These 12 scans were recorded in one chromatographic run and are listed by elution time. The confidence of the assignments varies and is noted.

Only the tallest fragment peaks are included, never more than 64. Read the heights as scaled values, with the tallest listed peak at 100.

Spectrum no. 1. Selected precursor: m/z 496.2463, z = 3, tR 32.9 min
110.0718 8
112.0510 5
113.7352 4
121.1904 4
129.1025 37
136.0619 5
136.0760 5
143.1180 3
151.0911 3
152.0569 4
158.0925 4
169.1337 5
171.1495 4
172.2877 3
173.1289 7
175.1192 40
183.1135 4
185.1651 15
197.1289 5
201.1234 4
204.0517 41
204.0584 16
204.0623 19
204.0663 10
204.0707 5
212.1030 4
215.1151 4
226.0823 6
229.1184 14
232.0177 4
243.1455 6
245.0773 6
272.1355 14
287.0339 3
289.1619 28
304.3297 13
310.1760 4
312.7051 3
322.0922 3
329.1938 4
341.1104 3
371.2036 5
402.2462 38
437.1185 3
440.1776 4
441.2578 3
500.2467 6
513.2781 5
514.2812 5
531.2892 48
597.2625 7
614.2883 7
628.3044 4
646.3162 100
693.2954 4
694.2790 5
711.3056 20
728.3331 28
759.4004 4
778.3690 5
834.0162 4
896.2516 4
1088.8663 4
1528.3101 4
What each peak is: y1-NH3 at 158.09, y1 at 175.12, LD-CO internal at 201.12, LD internal at 229.12, b2 at 243.15, DE internal at 245.08, y2-NH3 at 272.14, y2 at 289.16, b3 at 371.20, y3 at 402.25, b4 at 500.25, y4-H2O at 513.28, y4 at 531.29, b5-NH3 at 597.26, b5 at 614.29, y5-H2O at 628.30, y5 at 646.32, b6-NH3 at 711.31, b6 at 728.33, y6 at 759.40
Peptide: KNQENNLDEINR, 99%
Monoisotopic mass: 1485.7172 Da | Share of listed intensity explained: 56% | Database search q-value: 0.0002

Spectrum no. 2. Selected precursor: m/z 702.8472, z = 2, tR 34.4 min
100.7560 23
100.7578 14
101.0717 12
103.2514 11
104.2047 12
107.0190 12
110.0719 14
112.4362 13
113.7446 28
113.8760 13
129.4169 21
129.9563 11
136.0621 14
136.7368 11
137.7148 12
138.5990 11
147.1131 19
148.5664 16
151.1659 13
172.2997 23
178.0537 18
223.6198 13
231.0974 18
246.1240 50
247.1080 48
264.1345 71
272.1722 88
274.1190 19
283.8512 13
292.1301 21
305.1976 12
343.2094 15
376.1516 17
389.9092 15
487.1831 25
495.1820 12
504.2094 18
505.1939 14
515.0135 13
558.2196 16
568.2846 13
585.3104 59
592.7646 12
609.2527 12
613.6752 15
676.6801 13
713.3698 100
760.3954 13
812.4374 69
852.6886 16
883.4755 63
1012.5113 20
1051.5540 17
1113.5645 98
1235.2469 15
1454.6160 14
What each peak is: a1 at 101.07, TE internal at 231.10, a2 at 264.13, y2 at 272.17, b2-H2O at 274.12, b2 at 292.13, y3 at 343.21, b3-NH3 at 376.15, b4-H2O at 504.21, b4-NH3 at 505.19, y5-NH3 at 568.28, y5 at 585.31, y6 at 713.37, y7 at 812.44, y8 at 883.48, y9 at 1012.51, y10 at 1113.56
Peptide: QYTEAVQNQAPR, 99%
Monoisotopic mass: 1403.6793 Da | Share of listed intensity explained: 52% | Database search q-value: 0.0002

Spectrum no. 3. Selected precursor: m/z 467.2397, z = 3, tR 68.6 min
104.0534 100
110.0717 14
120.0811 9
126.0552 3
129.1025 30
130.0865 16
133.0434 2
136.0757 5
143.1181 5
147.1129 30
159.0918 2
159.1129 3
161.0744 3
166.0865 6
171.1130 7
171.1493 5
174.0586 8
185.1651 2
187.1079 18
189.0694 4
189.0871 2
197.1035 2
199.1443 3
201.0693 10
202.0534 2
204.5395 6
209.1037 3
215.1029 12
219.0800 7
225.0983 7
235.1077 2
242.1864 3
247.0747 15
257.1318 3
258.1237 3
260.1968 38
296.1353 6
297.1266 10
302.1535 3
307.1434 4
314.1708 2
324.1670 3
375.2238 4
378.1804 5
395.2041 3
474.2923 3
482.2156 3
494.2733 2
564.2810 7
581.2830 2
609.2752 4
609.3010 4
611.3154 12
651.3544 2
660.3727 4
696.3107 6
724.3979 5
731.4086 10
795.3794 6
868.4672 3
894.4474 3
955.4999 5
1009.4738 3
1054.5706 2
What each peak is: immonium M at 104.05, immonium H at 110.07, y1-H2O at 129.10, y1-NH3 at 130.09, y1 at 147.11, immonium W at 159.09, VS-CO internal at 159.11, VV-CO internal at 171.15, VS internal at 187.11, SH-CO internal at 197.10, VV internal at 199.14, HA internal at 209.10, DV internal at 215.10, a2 at 219.08, SH internal at 225.10, y2-H2O at 242.19, b2 at 247.07, AW internal at 258.12, y2 at 260.20, SHA internal at 296.14, DVV internal at 314.17, VSH internal at 324.17, y3 at 375.22, VSHA internal at 395.20, y4 at 474.29, SHAW internal at 482.22, y5 at 660.37, y6 at 731.41, y7 at 868.47, y8 at 955.50, y9 at 1054.57
Peptide: MDVVSHAWVDLK, 99%
Monoisotopic mass: 1398.6966 Da | Share of listed intensity explained: 70% | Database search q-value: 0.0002

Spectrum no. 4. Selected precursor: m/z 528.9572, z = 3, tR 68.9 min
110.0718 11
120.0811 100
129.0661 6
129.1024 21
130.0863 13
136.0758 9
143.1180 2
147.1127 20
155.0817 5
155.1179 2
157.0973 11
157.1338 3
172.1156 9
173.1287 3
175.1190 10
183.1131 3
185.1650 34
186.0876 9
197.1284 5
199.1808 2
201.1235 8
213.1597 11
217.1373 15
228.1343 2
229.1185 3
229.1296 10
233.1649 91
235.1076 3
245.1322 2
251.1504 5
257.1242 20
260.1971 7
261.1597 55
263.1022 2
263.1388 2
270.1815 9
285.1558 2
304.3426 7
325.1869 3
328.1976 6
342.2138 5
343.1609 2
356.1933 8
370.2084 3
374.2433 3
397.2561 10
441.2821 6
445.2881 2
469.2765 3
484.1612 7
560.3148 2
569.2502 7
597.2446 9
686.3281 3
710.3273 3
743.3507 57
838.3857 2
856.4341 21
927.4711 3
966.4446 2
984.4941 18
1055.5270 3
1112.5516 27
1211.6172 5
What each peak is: immonium H at 110.07, immonium F at 120.08, GA internal at 129.07, y1-H2O at 129.10, y1-NH3 at 130.09, y1 at 147.11, VG internal at 157.10, IV-CO internal at 185.17, GAG internal at 186.09, IV internal at 213.16, VGA internal at 228.13, a2 at 233.16, HL internal at 251.15, GAGA internal at 257.12, y2 at 260.20, b2 at 261.16, IVG internal at 270.18, VGAG internal at 285.16, b3 at 374.24, y3 at 397.26, GC[+57.0215]EH internal at 484.16, y5 at 686.33, y6 at 743.35, y7 at 856.43, y8 at 927.47, y9 at 984.49, y10 at 1055.53, y11 at 1112.55, y12 at 1211.62
Peptide: IFIVGAGAIGC[+57.0215]EHLK, 99%
Monoisotopic mass: 1583.8494 Da | Share of listed intensity explained: 78% | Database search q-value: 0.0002

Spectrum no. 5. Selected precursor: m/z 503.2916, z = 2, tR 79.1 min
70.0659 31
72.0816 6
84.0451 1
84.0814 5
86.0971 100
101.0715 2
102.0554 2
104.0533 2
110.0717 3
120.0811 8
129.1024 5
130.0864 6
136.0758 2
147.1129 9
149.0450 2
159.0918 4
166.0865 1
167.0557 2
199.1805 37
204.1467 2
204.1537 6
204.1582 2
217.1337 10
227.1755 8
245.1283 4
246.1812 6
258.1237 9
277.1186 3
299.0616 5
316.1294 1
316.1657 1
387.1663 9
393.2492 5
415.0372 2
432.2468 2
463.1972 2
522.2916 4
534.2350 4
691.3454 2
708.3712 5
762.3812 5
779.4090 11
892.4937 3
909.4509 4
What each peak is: immonium V at 72.08, immonium E-H2O at 84.05, immonium K-NH3 at 84.08, immonium L/I at 86.10, immonium E at 102.06, immonium F at 120.08, y1-H2O at 129.10, y1-NH3 at 130.09, y1 at 147.11, immonium W at 159.09, a2 at 199.18, b2 at 227.18, y2 at 246.18, AW internal at 258.12, EF internal at 277.12, WE internal at 316.13, AWE internal at 387.17, y3 at 393.25, WEF internal at 463.20, y4 at 522.29, AWEF internal at 534.24, y5-NH3 at 691.35, y5 at 708.37, y6-NH3 at 762.38, y6 at 779.41, y7 at 892.49
Peptide: IIAWEFVK, 99%
Monoisotopic mass: 1004.5695 Da | Share of listed intensity explained: 76% | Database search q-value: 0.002

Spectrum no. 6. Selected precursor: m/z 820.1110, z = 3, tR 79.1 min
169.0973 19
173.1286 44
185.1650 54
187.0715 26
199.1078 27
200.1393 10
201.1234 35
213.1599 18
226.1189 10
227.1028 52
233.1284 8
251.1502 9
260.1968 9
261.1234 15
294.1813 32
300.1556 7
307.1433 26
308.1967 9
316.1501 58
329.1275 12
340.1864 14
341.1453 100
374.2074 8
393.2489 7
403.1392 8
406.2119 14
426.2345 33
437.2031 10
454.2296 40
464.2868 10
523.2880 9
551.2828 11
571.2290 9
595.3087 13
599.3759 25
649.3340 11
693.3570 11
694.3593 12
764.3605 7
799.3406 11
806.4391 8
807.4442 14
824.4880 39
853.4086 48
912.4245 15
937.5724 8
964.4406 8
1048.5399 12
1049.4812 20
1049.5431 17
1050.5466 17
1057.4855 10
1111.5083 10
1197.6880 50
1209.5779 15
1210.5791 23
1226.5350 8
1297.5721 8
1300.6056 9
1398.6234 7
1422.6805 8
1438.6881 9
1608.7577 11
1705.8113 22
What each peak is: a2 at 185.17, b2 at 213.16, y2 at 260.20, y5 at 599.38, y7 at 824.49, y8 at 937.57, y10 at 1197.69
Peptide: IVPAC[+57.0215]NQVELHPYLPQPELLK, 90%
Monoisotopic mass: 2457.3090 Da | Share of listed intensity explained: 16% | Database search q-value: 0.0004

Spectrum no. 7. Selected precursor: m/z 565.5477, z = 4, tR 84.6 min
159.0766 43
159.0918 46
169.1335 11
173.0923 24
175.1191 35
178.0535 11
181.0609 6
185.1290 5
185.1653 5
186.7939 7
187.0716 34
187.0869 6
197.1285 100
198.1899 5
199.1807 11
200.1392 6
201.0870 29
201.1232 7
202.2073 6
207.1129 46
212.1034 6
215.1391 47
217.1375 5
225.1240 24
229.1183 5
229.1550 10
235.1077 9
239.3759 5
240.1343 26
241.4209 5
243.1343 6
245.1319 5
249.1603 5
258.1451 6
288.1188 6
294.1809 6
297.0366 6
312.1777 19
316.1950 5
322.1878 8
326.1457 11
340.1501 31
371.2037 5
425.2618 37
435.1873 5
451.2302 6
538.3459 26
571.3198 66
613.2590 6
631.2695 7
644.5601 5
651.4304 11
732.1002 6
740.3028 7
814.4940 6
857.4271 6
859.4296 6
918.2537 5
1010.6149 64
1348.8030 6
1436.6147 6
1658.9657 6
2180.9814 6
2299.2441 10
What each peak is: y1 at 175.12, a2 at 215.14, b2-H2O at 225.12, b2 at 243.13, AES internal at 288.12, y2 at 312.18, b3-H2O at 340.15, y3 at 425.26, AESF internal at 435.19, y4 at 538.35, y5 at 651.43, y6 at 814.49, y8 at 1010.61
Peptide: EIDAESFAEEKPVYLLLHR, 90%
Monoisotopic mass: 2258.1583 Da | Share of listed intensity explained: 32% | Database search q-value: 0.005

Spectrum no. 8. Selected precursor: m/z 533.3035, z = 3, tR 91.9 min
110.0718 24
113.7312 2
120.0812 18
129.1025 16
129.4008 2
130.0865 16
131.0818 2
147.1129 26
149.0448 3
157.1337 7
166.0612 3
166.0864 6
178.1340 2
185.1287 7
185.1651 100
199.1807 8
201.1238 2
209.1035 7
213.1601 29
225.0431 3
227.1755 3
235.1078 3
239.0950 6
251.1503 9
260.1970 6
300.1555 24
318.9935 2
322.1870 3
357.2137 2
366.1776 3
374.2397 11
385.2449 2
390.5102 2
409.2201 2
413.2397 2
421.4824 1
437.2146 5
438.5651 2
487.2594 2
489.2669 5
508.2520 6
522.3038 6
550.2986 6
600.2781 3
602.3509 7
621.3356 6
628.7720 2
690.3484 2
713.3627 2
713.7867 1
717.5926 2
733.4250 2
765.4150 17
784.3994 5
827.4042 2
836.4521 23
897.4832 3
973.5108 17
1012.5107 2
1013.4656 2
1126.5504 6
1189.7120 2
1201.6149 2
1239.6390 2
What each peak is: immonium H at 110.07, y1-H2O at 129.10, y1-NH3 at 130.09, y1 at 147.11, LA-CO internal at 157.13, LA internal at 185.13, a2 at 185.17, LL-CO internal at 199.18, HA internal at 209.10, b2 at 213.16, LL internal at 227.18, AY internal at 235.11, LH internal at 251.15, y2 at 260.20, LAD internal at 300.16, LHA internal at 322.19, y3-NH3 at 357.21, DLH internal at 366.18, y3 at 374.24, LLAD internal at 413.24, ADLH internal at 437.21, y8++ at 487.26, y4 at 489.27, y5 at 602.35, y6 at 765.42, y7 at 836.45, y8 at 973.51, y10 at 1201.61
Peptide: VLLADLHAYLDNLK, 99%
Monoisotopic mass: 1596.8875 Da | Share of listed intensity explained: 76% | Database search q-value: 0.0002

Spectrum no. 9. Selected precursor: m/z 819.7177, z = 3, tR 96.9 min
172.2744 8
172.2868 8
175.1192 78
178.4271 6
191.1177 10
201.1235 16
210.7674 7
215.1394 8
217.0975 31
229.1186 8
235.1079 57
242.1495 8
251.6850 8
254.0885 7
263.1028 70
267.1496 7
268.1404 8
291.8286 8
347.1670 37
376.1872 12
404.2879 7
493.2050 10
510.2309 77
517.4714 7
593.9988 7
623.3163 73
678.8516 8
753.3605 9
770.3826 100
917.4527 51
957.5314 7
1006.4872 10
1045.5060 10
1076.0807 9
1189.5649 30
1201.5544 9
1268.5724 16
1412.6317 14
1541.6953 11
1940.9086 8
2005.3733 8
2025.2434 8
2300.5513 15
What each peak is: y1 at 175.12, DL-CO internal at 201.12, LT internal at 215.14, DL internal at 229.12, a2 at 235.11, b2 at 263.10, y3 at 347.17, b3 at 376.19, y4-NH3 at 493.21, y4 at 510.23, y5 at 623.32, y6-NH3 at 753.36, y6 at 770.38, y7 at 917.45, y8 at 1045.51, y10 at 1189.56, b10 at 1268.57, b12 at 1412.63
Peptide: FDLTDIREYDGSQFFLYGDR, 99%
Monoisotopic mass: 2456.1285 Da | Share of listed intensity explained: 75% | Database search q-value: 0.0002

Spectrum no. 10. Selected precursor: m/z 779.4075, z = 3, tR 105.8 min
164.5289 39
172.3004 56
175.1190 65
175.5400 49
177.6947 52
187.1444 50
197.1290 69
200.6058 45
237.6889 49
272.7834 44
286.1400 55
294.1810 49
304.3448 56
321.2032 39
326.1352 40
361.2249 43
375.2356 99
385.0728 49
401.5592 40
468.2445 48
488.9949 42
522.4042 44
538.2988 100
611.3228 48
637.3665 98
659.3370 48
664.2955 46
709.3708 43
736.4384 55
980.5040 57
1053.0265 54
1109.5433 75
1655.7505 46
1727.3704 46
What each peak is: y1 at 175.12, b3 at 286.14, PPV internal at 294.18, y3 at 375.24, b5-H2O at 468.24, y4 at 538.30, y5 at 637.37, y6 at 736.44, y8 at 980.50, y9 at 1109.54
Peptide: VGEVTPPVAYTIEEDVVYSIR, 90%
Monoisotopic mass: 2335.1947 Da | Share of listed intensity explained: 38% | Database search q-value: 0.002

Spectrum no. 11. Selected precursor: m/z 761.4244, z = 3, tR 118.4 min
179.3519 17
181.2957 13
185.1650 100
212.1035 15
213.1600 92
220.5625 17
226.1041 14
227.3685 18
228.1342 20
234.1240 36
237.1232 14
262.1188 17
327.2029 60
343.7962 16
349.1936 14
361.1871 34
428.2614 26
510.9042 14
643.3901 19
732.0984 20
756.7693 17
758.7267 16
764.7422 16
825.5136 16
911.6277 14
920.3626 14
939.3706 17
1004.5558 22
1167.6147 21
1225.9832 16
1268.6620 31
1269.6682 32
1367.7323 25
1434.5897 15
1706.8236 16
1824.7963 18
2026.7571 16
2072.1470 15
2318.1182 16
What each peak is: a2 at 185.17, b2 at 213.16, LN internal at 228.13, NF-CO internal at 234.12, NF internal at 262.12, b3 at 327.20, NFV internal at 361.19, y4 at 428.26, y6 at 643.39, y9 at 1004.56, y10 at 1167.61, y11 at 1268.66, y11 M+1 at 1269.67, y12 at 1367.73
Peptide: VLNFVQTLVTYFDVSKPVGR, 90%
Monoisotopic mass: 2281.2471 Da | Share of listed intensity explained: 58% | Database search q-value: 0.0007

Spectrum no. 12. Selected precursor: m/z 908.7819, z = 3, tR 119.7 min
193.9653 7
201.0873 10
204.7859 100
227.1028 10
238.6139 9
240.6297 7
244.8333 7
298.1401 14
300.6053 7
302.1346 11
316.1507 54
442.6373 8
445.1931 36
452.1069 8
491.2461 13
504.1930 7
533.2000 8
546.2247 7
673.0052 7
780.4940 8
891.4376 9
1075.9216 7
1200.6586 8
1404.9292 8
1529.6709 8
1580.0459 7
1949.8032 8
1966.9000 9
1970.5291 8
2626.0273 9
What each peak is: b2-H2O at 227.10, b3-H2O at 298.14, TAE internal at 302.13, b3 at 316.15, b4 at 445.19, y4 at 491.25, y8 at 891.44
Peptide: [+42.0106]-TTAELPC[+57.0215]YTLINVLSDSEALSEQK, 60%

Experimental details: Protein digestion was performed with trypsin. Acquired on Q Exactive.